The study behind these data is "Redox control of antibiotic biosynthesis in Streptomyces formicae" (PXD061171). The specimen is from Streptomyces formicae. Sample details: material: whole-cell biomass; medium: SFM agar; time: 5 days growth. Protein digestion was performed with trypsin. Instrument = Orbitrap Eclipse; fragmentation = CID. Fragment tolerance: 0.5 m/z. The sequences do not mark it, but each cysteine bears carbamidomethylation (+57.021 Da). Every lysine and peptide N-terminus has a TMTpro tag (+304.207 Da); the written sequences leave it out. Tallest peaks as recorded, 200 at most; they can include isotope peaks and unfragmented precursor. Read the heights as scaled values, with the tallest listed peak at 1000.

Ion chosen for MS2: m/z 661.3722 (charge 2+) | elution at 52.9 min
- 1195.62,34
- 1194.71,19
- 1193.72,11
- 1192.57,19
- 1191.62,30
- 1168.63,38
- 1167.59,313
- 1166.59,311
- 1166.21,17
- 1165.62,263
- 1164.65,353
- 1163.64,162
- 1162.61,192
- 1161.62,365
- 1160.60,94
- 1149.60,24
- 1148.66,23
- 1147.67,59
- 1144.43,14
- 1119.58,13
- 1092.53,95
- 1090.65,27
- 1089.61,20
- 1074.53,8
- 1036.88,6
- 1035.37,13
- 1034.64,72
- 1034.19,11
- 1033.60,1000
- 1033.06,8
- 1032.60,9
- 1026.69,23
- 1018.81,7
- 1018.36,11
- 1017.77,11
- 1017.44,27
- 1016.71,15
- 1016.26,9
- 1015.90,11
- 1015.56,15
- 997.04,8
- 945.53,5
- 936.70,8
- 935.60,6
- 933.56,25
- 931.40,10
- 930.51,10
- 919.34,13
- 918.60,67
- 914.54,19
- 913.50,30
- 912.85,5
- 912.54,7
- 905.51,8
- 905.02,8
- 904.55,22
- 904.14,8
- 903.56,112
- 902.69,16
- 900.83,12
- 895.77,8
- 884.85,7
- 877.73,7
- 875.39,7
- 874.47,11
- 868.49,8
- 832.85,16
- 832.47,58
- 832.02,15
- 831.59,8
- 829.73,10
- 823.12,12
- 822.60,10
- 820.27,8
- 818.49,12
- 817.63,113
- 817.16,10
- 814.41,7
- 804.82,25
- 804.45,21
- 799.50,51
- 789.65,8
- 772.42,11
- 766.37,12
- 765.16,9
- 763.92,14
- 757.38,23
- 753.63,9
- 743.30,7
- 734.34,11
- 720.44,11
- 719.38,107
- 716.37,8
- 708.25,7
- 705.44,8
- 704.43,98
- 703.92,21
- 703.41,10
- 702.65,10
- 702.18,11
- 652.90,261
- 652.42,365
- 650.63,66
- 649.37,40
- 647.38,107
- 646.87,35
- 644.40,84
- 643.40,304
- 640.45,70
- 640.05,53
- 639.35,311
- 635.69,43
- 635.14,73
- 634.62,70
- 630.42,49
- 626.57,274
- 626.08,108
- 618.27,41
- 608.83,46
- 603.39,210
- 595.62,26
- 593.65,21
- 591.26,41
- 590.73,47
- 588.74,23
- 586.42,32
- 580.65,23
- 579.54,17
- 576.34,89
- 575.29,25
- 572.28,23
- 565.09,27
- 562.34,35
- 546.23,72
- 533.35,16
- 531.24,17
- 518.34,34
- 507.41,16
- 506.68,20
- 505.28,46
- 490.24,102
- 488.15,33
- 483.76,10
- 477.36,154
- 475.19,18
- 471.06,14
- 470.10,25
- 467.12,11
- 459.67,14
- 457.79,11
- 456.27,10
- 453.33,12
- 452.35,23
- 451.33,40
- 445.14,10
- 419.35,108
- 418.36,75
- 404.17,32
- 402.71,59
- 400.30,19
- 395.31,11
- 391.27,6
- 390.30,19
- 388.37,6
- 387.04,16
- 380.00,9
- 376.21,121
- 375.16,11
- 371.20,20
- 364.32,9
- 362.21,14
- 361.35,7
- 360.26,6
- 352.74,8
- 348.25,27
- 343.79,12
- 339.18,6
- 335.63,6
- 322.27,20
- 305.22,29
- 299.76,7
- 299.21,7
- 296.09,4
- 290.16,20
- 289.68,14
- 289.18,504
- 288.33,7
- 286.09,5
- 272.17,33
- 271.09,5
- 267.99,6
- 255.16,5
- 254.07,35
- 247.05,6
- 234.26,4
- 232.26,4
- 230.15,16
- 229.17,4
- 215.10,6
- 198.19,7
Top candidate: NAITITDGGR
Confidence: 99%
Competing matches: none in contention
Theoretical neutral mass: 1320.7322 Da
Mass error: -1.8 ppm
Bond coverage: 9 of 9
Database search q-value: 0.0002
Species: Streptomyces formicae
Precursor neutral mass: 1320.730 Da
Fragment assignments:
1033.60,b7
289.18,y3
652.42,precursor-H2O²⁺
603.39,b3
817.63,b5
903.56,y9
419.35,b1
719.38,y7
490.24,b2
704.43,b4
918.60,b6
1147.67,b9
832.47,y8
799.50,b5-H2O
505.28,y5
618.27,y6
272.17,y3-NH3
404.17,y4
586.42,b3-NH3
1090.65,b8
1148.66,b9+i
818.49,b5+i
720.44,y7+i
705.44,b4+i